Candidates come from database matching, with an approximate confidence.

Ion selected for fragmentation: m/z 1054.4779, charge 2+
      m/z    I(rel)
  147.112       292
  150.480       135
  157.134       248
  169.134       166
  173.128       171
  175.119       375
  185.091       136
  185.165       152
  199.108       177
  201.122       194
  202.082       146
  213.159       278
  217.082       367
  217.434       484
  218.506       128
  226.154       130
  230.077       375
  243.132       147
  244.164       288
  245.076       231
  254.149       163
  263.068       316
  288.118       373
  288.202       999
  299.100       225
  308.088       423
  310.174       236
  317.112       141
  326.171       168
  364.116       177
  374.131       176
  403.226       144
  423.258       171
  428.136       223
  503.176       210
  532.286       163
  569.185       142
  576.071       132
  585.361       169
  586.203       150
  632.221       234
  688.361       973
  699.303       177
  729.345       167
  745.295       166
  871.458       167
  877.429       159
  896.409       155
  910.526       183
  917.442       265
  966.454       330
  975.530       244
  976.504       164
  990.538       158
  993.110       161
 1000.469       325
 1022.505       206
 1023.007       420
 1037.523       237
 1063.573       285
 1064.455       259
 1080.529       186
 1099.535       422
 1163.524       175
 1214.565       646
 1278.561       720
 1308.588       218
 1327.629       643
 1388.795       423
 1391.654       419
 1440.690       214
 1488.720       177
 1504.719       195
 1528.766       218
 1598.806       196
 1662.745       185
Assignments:
175.119 y1
202.082 a2
230.077 b2
288.118 internal SEA
288.202 y2
299.100 b3-H2O
317.112 b3
403.226 y3
428.136 b4-H2O
586.203 b6-H2O
688.361 y6
699.303 b7-H2O
896.409 y16 2+
917.442 y8
1000.469 y9-CH4SO
1064.455 y9
1099.535 y10-CH4SO
1163.524 y10
1214.565 y11-CH4SO
1278.561 y11
1391.654 y12
1504.719 y13
1598.806 y15-CH4SO
First choice: NDSEASLIDVM[Oxidation]NDGVEDLR (99%)
PTMs: oxidation on M11; Chemical formula: C84H138N24O37S; Calculated mass: 2106.9375 Da; Mass error: +1.8 ppm; Backbone bonds with an ion: 12 of 18; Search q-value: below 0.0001; Measured neutral mass: 2106.941 Da; Order not shown by the fragments: N1-D2, E4-S6, N12-D13, G14-E16

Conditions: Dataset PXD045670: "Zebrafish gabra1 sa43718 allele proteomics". In terms of species, the sample is from Danio rerio. Experimental condition: material: whole brain homogenate. Cleaved with trypsin. MS instrument: Q Exactive.